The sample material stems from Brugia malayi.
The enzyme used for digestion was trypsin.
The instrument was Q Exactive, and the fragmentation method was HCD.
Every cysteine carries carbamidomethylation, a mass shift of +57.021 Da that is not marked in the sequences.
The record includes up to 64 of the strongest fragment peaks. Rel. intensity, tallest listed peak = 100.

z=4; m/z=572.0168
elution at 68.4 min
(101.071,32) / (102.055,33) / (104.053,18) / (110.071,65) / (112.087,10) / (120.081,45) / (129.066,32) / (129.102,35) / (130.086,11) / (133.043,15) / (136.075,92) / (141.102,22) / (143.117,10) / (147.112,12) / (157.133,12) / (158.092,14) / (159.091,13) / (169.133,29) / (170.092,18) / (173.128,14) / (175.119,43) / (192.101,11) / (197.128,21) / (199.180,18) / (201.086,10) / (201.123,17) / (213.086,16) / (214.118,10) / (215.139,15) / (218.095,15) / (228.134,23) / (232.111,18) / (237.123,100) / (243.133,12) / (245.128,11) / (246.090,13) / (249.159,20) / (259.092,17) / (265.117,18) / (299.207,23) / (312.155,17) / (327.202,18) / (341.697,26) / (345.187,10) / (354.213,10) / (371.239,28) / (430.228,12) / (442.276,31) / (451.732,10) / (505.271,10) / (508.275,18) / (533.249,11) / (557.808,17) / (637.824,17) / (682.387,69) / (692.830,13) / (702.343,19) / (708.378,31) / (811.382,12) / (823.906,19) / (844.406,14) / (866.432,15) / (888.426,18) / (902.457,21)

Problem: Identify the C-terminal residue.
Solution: R (arginine).

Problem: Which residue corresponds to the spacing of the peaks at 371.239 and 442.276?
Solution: Gap of 71.037 observed, consistent with residue mass 71.037 for alanine (A).

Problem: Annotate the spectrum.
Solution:
175.119,y1+ +R
371.239,y3+ +PV
442.276,y4+ +A
708.378,y6+ +HE
902.457,y8+ +GH
451.732,y8++
508.275,y9++ +L
557.808,y10++ +V
637.824,y11++ +C
702.343,y12++ +E
823.906,y15++ +SGV
888.426,y16++ +E
265.117,b2+ +TY
158.092,y1-NH3+
354.213,y3-NH3+
237.123,a2+
169.133,internal PV-CO
197.128,internal PV
201.086,internal EA
218.095,internal NM-CO
246.090,internal NM
102.055,E immonium
104.053,M immonium
110.071,H immonium
112.087,R-NH3 immonium
133.043,C(cam) immonium
136.075,Y immonium

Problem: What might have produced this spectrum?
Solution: TYNMESGVECVLGHHEAPVR
Assignment confidence: 99%
Other candidates: n/a

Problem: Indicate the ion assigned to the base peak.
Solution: That's a2+ at m/z 237.123, in other words the first 2 residues (TY), charge 1+, minus CO.

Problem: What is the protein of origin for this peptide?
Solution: BMA-BUB-3, isoform d (Bma-bub-3, A0A1P6BLI1), residues 90 to 109.

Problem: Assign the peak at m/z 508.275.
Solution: m/z 508.275 is due to y9++, that is, the last 9 residues (LGHHEAPVR), charge 2+.

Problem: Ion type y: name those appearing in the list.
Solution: y1, y3, y4, y6, y8, y9, y10, y11, y12, y15 and y16.